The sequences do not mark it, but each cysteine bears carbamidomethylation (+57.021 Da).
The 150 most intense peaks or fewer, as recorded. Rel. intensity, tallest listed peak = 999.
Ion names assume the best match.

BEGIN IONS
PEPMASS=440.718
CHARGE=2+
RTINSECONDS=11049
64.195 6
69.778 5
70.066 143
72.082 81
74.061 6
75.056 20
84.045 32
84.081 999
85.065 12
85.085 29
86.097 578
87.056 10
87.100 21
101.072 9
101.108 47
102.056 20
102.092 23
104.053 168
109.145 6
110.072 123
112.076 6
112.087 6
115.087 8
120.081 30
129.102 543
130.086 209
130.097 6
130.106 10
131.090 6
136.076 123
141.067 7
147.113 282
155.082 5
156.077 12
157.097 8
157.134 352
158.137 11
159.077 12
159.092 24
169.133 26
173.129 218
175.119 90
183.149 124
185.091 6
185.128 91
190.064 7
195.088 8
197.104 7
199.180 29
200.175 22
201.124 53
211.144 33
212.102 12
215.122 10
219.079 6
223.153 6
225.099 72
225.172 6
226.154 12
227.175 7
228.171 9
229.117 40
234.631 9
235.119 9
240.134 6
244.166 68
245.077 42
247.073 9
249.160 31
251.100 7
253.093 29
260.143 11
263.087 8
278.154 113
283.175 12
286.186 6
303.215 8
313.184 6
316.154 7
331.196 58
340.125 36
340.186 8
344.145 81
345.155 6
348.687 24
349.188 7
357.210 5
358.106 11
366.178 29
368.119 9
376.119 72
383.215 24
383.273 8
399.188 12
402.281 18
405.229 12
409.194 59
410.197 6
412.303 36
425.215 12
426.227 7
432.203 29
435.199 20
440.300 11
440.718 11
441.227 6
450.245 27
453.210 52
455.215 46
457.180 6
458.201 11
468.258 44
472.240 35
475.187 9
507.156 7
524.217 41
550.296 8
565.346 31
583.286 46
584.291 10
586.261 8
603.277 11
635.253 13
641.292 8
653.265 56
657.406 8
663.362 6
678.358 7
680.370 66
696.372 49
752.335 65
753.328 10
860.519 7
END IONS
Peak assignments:
* 147.113 = y1
* 278.154 = y2
* 409.194 = y3
* 524.217 = y4
* 653.265 = y5
* 752.335 = y6
* 228.171 = b2
* 357.210 = b3
* 472.240 = b4
* 603.277 = b5
* 129.102 = y1-H2O
* 130.086 = y1-NH3
* 260.143 = y2-H2O
* 635.253 = y5-H2O
* 211.144 = b2-NH3
* 340.186 = b3-NH3
* 455.215 = b4-NH3
* 101.108 = a1
* 200.175 = a2
* 432.203 = precursor-NH3++
* 440.718 = precursor++
* 344.145 = internal VED
* 358.106 = internal EDM-H2O
* 376.119 = internal EDM
* 475.187 = internal VEDM
* 507.156 = internal EDMM
* 72.082 = imm V
* 84.045 = imm E-H2O
* 84.081 = imm K-NH3
* 102.056 = imm E
* 104.053 = imm M
* 85.085 = imm K-NH3 M+1
* 130.106 = y1-H2O M+1
* 131.090 = y1-NH3 M+1
* 410.197 = y3 M+1
Peptide call: KVEDMMK
Assignment confidence: toss-up, 55%
Alternative assignments: KEVDMMK (long shot, 20%)
The peaks leave doubt about the order of one residue pair.
Another precursor seems to contribute: ALIDHSPK/2 at m/z 440.75, with b2 185.128, y2 244.166, y3 331.196, y4 468.258, b5 550.296, y5 583.286, y6 696.372

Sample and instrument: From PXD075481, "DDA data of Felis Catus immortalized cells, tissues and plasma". This sample is of Felis catus origin. Sample conditions: material: brain tissue; health: healthy. Cleavage enzyme: trypsin. Spectra were recorded on Q Exactive HF using HCD fragmentation.